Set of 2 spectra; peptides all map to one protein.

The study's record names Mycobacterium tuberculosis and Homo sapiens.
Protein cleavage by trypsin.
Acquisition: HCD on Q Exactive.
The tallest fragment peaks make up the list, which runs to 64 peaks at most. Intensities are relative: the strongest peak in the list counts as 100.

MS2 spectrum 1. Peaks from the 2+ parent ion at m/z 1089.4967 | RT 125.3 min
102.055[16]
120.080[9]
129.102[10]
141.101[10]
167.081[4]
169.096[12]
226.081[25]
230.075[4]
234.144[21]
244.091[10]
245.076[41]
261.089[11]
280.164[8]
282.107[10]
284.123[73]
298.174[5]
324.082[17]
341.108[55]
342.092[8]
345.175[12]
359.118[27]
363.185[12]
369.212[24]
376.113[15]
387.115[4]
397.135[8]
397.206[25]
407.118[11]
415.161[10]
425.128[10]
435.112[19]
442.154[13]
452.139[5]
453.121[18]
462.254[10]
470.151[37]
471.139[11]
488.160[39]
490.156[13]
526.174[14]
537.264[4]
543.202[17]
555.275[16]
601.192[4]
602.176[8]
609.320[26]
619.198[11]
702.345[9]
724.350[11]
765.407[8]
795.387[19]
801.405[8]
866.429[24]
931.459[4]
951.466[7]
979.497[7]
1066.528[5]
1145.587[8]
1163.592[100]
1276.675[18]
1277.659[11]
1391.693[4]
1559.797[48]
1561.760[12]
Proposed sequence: ENDEMPADLPSLAADFVESK
Match confidence: 0.99
Explained peaks:
| m/z | ion |
|---|---|
| 102.055 | a1 |
| 120.080 | imm. F |
| 129.102 | y1-H2O |
| 141.101 | internal-PA-CO |
| 169.096 | internal-PA |
| 226.081 | b2-H2O |
| 230.075 | internal-ND |
| 234.144 | y2 |
| 244.091 | b2 |
| 245.076 | internal-DE |
| 261.089 | internal-EM |
| 280.164 | internal-LPS-H2O |
| 284.123 | internal-PAD |
| 298.174 | internal-LPS |
| 341.108 | b3-H2O |
| 342.092 | b3-NH3 |
| 345.175 | y3-H2O |
| 359.118 | b3 |
| 363.185 | y3 |
| 369.212 | internal-PSLA |
| 376.113 | internal-DEM |
| 397.206 | internal-PADL |
| 415.161 | internal-MPAD |
| 462.254 | y4 |
| 470.151 | b4-H2O |
| 471.139 | b4-NH3 |
| 488.160 | b4 |
| 490.156 | internal-NDEM |
| 555.275 | internal-PSLAAD |
| 601.192 | b5-H2O |
| 602.176 | b5-NH3 |
| 609.320 | y5 |
| 619.198 | b5 |
| 724.350 | y6 |
| 795.387 | y7 |
| 866.429 | y8 |
| 979.497 | y9 |
| 1066.528 | y10 |
| 1145.587 | y11-H2O |
| 1163.592 | y11 |
| 1276.675 | y12 |
| 1391.693 | y13 |
| 1559.797 | y15 |

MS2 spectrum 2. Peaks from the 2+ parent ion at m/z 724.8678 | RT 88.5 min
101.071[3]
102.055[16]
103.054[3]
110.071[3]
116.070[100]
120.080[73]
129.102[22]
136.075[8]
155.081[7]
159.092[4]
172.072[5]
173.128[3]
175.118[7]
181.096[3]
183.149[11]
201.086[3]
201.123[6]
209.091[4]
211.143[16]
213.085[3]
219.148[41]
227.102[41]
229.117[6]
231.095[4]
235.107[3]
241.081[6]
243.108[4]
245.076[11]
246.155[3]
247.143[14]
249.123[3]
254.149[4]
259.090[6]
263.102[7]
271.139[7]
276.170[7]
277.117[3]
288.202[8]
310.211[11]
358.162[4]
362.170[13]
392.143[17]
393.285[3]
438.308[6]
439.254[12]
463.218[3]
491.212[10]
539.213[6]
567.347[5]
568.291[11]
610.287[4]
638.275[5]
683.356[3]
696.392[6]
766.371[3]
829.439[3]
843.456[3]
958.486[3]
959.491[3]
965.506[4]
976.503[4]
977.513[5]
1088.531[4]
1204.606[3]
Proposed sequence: VFDEFKPLVEEP
Match confidence: 0.99
Explained peaks:
| m/z | ion |
|---|---|
| 102.055 | imm. E |
| 116.070 | y1 |
| 120.080 | imm. F |
| 183.149 | internal-PL-CO |
| 201.123 | internal-VE-CO |
| 211.143 | internal-PL |
| 219.148 | a2 |
| 227.102 | y2-H2O |
| 229.117 | internal-VE |
| 231.095 | internal-EE-CO |
| 235.107 | internal-FD-CO |
| 241.081 | internal-EE-H2O |
| 245.076 | internal-DE |
| 247.143 | b2 |
| 249.123 | internal-EF-CO |
| 259.090 | internal-EE |
| 263.102 | internal-FD |
| 276.170 | internal-FK |
| 277.117 | internal-EF |
| 310.211 | internal-PLV |
| 362.170 | b3 |
| 392.143 | internal-FDE |
| 439.254 | internal-PLVE |
| 463.218 | a4 |
| 491.212 | b4 |
| 539.213 | internal-FDEF |
| 568.291 | y5-H2O |
| 610.287 | a5 |
| 638.275 | b5 |
| 683.356 | y6 |
| 766.371 | b6 |
| 958.486 | b8-H2O |
| 959.491 | b8-NH3 |
| 976.503 | b8 |
| 1204.606 | b10 |

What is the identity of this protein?
Albumin (ALB, P02768, Homo sapiens).

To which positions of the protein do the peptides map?
ENDEMPADLPSLAADFVESK (318-337), VFDEFKPLVEEP (397-408).

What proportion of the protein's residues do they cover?
Of 609 residues, they cover 32 (5%).